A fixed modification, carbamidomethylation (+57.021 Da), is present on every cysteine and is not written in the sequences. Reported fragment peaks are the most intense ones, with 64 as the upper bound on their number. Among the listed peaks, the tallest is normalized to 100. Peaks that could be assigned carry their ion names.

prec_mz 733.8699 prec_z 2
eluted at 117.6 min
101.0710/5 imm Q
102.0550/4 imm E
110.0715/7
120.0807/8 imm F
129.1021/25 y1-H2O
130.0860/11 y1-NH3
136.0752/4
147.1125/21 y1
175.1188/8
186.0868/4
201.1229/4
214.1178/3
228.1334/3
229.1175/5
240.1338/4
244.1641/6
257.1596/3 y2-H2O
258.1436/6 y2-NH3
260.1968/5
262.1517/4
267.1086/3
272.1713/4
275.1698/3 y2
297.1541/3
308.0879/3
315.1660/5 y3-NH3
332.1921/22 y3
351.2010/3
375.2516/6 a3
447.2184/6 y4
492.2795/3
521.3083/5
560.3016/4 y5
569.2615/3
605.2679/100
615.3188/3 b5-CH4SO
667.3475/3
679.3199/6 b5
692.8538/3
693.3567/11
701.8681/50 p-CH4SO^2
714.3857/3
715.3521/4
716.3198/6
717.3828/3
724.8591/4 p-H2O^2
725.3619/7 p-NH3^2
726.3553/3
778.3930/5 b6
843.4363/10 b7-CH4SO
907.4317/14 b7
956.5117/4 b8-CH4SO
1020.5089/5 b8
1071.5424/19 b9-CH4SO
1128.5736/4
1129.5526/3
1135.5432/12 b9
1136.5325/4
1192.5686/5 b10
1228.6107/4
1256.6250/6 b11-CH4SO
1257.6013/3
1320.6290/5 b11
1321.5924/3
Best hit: RFVM(ox)EVEIDGQK
How sure: 0.99
Lower-ranked matches: n/a
Calculated monoisotopic mass: 1465.7235 Da | Backbone bonds with an ion: 7 of 11 | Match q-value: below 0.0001 | Measured neutral mass: 1465.725 Da

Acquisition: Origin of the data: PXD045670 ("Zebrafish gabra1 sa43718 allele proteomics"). The specimen is from Danio rerio. The sample: material: whole brain homogenate. Enzyme used for proteolysis: trypsin. Spectra were acquired on Q Exactive.